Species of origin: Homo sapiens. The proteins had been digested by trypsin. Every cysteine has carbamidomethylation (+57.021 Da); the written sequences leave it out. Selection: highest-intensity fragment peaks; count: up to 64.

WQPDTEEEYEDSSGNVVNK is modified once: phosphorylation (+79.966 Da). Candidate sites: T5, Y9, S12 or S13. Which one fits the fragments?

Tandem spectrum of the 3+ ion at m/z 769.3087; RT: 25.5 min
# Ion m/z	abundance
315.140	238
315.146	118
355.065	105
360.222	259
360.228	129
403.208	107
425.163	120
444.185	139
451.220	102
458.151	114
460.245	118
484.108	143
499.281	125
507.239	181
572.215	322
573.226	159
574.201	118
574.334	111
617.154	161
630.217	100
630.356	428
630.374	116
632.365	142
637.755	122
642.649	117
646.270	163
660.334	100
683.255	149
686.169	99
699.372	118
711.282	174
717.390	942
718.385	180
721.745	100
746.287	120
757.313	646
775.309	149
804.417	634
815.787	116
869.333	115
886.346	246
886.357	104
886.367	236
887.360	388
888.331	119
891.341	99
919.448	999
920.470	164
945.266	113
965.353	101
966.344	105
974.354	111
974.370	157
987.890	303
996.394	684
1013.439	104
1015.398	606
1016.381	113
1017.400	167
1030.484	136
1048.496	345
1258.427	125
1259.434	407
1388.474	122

Y9 carries the modification: WQPDTEEEY(ph)EDSSGNVVNK. y8 at 804.417, y9 at 919.448 and y10 at 1048.496: consistent with Y9, not with S12. Checked against y11(2+) at 646.270, b6 at 757.313 and b8 at 1015.398: Y9 fits, no fit for T5. Ion(s) y7 at 717.390, y8 at 804.417 and y9 at 919.448: match for Y9, no match for S13.

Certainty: 99%
Assigned peaks: 360.222: y3 +VNK, 630.356: y6 +GNV, 717.390: y7 +S, 804.417: y8 +S, 919.448: y9 +D, 1048.496: y10 +E, 646.270: y11(2+) +Y(ph), 775.309: y13(2+) +EE, 996.394: y17(2+), 315.146: b2 +WQ, 757.313: b6, 886.357: b7 +E, 1015.398: b8 +E, 1258.427: b9 +Y(ph), 699.372: y7-18, 451.220: y9-18(2+), 1030.484: y10-18, 637.755: y11-17(2+), 987.890: y17-17(2+), 869.333: b7-17